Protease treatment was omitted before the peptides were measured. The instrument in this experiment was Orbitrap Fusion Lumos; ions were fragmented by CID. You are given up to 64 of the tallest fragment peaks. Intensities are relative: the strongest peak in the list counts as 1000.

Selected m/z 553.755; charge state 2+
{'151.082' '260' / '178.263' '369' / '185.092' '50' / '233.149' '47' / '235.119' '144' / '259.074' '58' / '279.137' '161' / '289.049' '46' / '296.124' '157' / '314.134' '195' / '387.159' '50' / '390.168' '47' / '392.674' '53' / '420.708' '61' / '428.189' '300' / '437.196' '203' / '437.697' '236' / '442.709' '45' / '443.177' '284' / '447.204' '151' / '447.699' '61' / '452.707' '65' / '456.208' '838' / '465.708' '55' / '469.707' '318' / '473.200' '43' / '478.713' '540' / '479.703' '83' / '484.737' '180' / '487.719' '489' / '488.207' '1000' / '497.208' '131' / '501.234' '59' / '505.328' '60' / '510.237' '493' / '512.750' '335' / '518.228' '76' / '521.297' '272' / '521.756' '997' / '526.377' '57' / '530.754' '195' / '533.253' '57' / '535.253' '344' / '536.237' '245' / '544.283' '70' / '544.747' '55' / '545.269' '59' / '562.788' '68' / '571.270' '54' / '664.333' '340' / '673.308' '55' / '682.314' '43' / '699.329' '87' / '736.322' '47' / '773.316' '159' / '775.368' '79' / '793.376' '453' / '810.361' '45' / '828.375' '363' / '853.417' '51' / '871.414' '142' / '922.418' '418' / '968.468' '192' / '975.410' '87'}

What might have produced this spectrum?
SPEEKQEM(+15.99)L (confidence 99%)

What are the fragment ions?
488.207,b8²⁺
521.756,p-CH4SO²⁺
510.237,y8²⁺
793.376,y6
922.418,y7
828.375,b7
664.333,y5
443.177,b4
536.237,y4
314.134,b3
279.137,y2
296.124,b3-H2O
975.410,b8
699.329,b6
775.368,y6-H2O
518.228,y4-H2O
452.707,y7-H2O²⁺
501.234,y8-H2O²⁺
544.747,p-H2O²⁺
571.270,b5
185.092,b2
390.168,y3-H2O
810.361,b7-H2O

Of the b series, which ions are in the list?
b2, b3, b4, b5, b6, b7 and b8.

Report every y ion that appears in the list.
y2, y4, y5, y6, y7 and y8.

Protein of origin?
V-type proton ATPase subunit H (ATP6V1H, Q9UI12), residues 58 to 66.

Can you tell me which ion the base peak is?
The peak at m/z 488.207 belongs to b8²⁺, i.e. the first 8 residues (SPEEKQEM), charge 2+.